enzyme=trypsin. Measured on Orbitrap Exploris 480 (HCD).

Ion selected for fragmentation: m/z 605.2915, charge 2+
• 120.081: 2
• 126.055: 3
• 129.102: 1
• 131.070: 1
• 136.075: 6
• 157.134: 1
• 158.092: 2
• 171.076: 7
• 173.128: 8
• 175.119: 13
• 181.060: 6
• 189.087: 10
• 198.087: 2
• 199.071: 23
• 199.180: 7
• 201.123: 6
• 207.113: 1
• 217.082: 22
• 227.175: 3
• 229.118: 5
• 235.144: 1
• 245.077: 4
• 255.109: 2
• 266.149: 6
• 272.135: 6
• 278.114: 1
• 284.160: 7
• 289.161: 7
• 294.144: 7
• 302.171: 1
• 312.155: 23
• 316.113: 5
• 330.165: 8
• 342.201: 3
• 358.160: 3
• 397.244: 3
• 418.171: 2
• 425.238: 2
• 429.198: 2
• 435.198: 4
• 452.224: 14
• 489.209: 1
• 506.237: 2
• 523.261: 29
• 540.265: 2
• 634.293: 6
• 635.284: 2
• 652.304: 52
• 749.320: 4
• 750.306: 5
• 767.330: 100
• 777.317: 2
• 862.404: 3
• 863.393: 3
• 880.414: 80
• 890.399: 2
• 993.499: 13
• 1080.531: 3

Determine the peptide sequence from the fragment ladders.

Precursor: m/z 605.2915; charge: 2+; neutral mass: 1208.568 Da.

Reading the y ions from the C-terminus, with water plus a proton (19.018) as the start:
y1 175.119: +156.101 = R
y2 289.161: +114.042 = N
y3 452.224: +163.063 = Y
y4 523.261: +71.037 = A
y5 652.304: +129.043 = E
y6 767.330: +115.026 = D
y7 880.414: +113.084 = L/I
y8 993.499: +113.085 = L/I
y9 1080.531: +87.032 = S
Last y -> MH+ (whole peptide): 129.04 = E

b ladder from the N-terminus, baseline proton = 1.007:
b2 217.082: +216.075 = perhaps D + T, or E + S (order unknown)
b3 330.165: +113.083 = L/I

So the match is ESILDEAYNR, and its mass works out to 1208.567 Da. Telling L from I takes more than these masses.

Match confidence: 99%
Peak identities: {"136.075": "Y immonium", "158.092": "y1-NH3", "173.128": "int SI-CO", "175.119": "y1", "189.087": "a2", "199.071": "b2-H2O", "199.180": "int IL-CO", "201.123": "int SI", "217.082": "b2", "227.175": "int IL", "229.118": "int LD", "245.077": "int DE", "272.135": "y2-NH3", "278.114": "int YN", "289.161": "y2", "302.171": "a3", "312.155": "b3-H2O", "316.113": "int DEA", "330.165": "b3", "342.201": "int ILD", "358.160": "int LDE", "425.238": "b4-H2O", "429.198": "int LDEA", "435.198": "y3-NH3", "452.224": "y3", "506.237": "y4-NH3", "523.261": "y4", "540.265": "b5-H2O", "634.293": "y5-H2O", "652.304": "y5", "749.320": "y6-H2O", "750.306": "y6-NH3", "767.330": "y6", "862.404": "y7-H2O", "863.393": "y7-NH3", "880.414": "y7", "993.499": "y8", "1080.531": "y9"}